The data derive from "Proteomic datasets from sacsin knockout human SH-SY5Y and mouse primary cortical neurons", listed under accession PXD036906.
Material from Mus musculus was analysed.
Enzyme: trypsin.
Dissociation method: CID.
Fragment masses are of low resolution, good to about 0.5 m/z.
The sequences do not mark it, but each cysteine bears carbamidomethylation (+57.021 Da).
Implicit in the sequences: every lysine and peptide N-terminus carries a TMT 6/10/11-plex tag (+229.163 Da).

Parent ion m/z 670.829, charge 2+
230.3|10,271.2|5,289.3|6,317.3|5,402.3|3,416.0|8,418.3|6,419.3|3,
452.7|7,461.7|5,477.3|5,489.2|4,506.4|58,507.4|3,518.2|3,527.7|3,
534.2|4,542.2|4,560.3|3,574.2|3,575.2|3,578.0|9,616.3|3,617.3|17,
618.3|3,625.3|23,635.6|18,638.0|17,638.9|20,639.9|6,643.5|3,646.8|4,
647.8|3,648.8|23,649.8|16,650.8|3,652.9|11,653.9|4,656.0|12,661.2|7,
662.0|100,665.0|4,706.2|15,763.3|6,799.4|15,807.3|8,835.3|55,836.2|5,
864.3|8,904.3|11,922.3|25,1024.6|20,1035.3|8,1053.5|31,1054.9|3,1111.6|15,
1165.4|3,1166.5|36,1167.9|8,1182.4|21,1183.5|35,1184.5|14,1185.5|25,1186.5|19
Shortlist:
- SCTQESMLR | 99%
Modified residues: only the fixed ones
Formula: C50[13C]4H94N15[15N]O19S2
Calculated monoisotopic mass: 1339.6427 Da
Intensity explained: 52%
Backbone bonds with an ion: 8 of 8
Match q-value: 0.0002
Observed mass: 1339.643 Da
Stretches of unproven order: none
Ion assignments:
ion	m/z
prec-H2O 2+	662.0
y4	506.4
b5	835.3
b8	1166.5
b7	1053.5
b6	922.3
y8	1024.6
y5-H2O	617.3
b4	706.2
b6-H2O	904.3
b3	578.0
y7	864.3
b7-H2O	1035.3
y6	763.3
a1	289.3
b5 isotope	836.2
y2-NH3	271.2
b2	477.3
b1	317.3
y4-NH3	489.2
y4 isotope	507.4
b3-H2O	560.3
y3-NH3	402.3